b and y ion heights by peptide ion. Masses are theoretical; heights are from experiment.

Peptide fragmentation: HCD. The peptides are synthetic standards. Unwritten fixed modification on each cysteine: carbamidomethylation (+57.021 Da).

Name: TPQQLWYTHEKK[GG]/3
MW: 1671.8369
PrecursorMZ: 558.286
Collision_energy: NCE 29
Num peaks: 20
199.108 57 b2
327.166 14 b3
328.180 57 y4^2+
378.704 29 y5^2+
389.251 62 y2
455.225 29 b4
460.235 57 y6^2+
518.293 62 y3
553.275 95 y7^2+
568.309 38 b5
609.817 76 y8^2+
655.352 100 y4
673.846 81 y9^2+
737.875 57 y10^2+
754.388 24 b6
756.400 81 y5
786.402 67 y11^2+
919.463 71 y6
1105.542 29 y7
1218.627 14 y8

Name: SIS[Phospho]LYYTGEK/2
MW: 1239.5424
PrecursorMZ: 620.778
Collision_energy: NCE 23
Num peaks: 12
147.113 4 y1
201.123 41 b2
333.177 7 y3
368.122 10 b3
434.225 13 y4
481.206 2 b4
577.262 2 y9^2+
597.288 28 y5
644.269 4 b5
760.351 51 y6
873.435 17 y7
1040.434 100 y8

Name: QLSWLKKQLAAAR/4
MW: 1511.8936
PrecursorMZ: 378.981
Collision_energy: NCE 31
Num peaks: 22
175.119 37 y1
194.619 2 y4^2+
242.150 4 b2
246.156 27 y2
251.161 1 y5^2+
317.193 100 y3
333.554 3 y9^3+
378.724 7 b6^2+
379.238 19 y7^2+
388.230 81 y4
395.580 6 y10^3+
424.591 20 y11^3+
442.771 4 b7^2+
443.285 26 y8^2+
462.286 5 y12^3+
499.827 38 y9^2+
501.314 31 y5
592.867 8 y10^2+
629.373 25 y6
636.383 10 y11^2+
757.468 22 y7
885.563 4 y8

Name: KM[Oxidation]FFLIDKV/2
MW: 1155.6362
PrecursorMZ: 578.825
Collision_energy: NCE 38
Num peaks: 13
118.086 10 y1
246.181 100 y2
276.138 30 b2
361.208 55 y3
423.206 15 b3
474.292 25 y4
570.274 30 b4
587.376 15 y5
683.359 55 b5
734.445 10 y6
796.443 15 b6
881.513 15 y7
911.470 15 b7

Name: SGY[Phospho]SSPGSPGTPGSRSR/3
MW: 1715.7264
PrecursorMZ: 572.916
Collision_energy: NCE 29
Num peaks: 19
145.061 5 b2
175.119 1 y1
262.151 2 y2
330.183 4 y6^2+
388.090 22 b3
409.217 1 y8^2+
457.744 19 y9^2+
475.122 5 b4
501.260 4 y10^2+
529.771 8 y11^2+
562.154 4 b5
578.297 100 y12^2+
621.813 27 y13^2+
659.358 3 y6
665.329 41 y14^2+
716.229 1 b7
786.844 12 y15^2+
815.354 2 y16^2+
914.480 1 y9

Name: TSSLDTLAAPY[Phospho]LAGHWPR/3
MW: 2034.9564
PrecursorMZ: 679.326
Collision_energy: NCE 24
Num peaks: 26
175.119 2 y1
189.087 31 b2
272.172 6 y2
276.119 10 b3
389.203 4 b4
458.251 4 y3
504.230 10 b5
588.771 62 y9^2+
595.310 2 y4
605.278 5 b6
624.290 58 y10^2+
652.331 7 y5
659.808 94 y11^2+
716.350 40 y12^2+
718.362 5 b7
723.369 2 y6
766.874 52 y13^2+
789.399 3 b8
824.388 100 y14^2+
836.453 1 y7
880.930 30 y15^2+
924.446 89 y16^2+
967.962 11 y17^2+
1176.535 30 y9
1247.572 10 y10
1318.609 4 y11

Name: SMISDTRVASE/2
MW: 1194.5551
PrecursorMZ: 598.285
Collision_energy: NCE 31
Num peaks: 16
148.060 20 y1
219.080 61 b2
235.092 22 y2
306.130 1 y3
332.164 9 b3
419.196 2 b4
489.249 6 y9^2+
561.299 4 y5
662.347 36 y6
777.374 23 y7
791.372 4 b7
864.406 100 y8
890.440 4 b8
961.477 14 b9
977.490 60 y9
1048.509 4 b10